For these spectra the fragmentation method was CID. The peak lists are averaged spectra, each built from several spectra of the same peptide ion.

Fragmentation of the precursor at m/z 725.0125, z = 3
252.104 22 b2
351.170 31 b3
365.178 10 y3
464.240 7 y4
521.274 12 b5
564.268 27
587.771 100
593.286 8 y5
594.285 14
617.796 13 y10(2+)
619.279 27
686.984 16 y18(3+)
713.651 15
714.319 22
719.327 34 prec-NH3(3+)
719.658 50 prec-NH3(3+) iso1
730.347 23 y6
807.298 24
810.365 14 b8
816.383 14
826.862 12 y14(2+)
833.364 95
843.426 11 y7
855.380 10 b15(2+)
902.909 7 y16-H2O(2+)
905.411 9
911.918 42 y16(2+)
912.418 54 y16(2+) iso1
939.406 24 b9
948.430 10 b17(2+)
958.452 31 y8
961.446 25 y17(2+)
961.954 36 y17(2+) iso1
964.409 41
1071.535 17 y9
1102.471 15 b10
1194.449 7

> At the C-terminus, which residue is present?
K, that is, lysine.

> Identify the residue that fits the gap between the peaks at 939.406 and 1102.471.
Delta = 163.065; match: tyrosine (Y) (residue mass 163.063).

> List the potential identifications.
NHVGISSDEYLDLHEVSMK
Confidence: 99%